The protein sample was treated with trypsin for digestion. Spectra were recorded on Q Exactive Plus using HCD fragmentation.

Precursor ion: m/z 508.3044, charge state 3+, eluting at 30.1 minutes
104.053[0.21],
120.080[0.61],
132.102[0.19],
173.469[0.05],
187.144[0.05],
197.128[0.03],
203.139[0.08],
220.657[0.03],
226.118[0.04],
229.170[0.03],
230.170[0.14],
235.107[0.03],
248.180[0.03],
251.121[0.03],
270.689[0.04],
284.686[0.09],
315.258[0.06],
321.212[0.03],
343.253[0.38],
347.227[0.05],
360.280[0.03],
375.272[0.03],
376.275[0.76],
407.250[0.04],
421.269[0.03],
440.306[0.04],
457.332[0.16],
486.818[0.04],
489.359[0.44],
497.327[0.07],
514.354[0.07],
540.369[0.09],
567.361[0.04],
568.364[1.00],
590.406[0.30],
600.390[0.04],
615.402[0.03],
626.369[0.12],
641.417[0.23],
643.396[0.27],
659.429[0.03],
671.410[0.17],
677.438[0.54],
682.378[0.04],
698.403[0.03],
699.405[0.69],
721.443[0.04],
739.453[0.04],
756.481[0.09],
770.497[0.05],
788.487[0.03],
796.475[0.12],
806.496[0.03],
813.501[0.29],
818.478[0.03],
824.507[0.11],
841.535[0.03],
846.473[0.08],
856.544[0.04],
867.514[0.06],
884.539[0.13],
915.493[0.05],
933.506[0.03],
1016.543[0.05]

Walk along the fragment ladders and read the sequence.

Precursor record: m/z 508.3044 | charge 3+ | neutral mass 1521.891 Da.

Here is the y series, read from the C-terminus and starting from water plus a proton (19.018):
y1 376.275: +357.257 = K(+229.16)
y2 489.359: +113.084 = L/I
y3 590.406: +101.047 = T
y4 677.438: +87.032 = S
y5 824.507: +147.069 = F
Going from the last y ion to the whole peptide (MH+): 698.39 = unidentified residues

From a start of one proton (1.007), the b ions read from the N-terminal end:
b1 343.253: +342.246 = L/I with the terminal +229.16
b2 440.306: +97.053 = P
b3 568.364: +128.058 = Q
b4 699.405: +131.041 = M
b5 846.473: +147.068 = F
b6 933.506: +87.033 = S
Last b -> MH+ - H2O (whole peptide): 571.38 = unidentified residues

Sequence matched: [TMT6plex]-LPQMFSTIK[TMT6plex] (theoretical mass 1521.899 Da). The mass differences alone cannot distinguish L from I.

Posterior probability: 99%
Ion assignments: 104.053 [imm. M] | 120.080 [imm. F] | 226.118 [int PQ] | 230.170 [cleaved tag] | 235.107 [int FS] | 315.258 [a1] | 343.253 [b1] | 376.275 [y1] | 440.306 [b2] | 489.359 [y2] | 540.369 [a3] | 568.364 [b3] | 590.406 [y3] | 659.429 [y4-H2O] | 671.410 [a4] | 677.438 [y4] | 682.378 [b4-NH3] | 699.405 [b4] | 806.496 [y5-H2O] | 818.478 [a5] | 824.507 [y5] | 846.473 [b5] | 915.493 [b6-H2O] | 933.506 [b6] | 1016.543 [b7-H2O]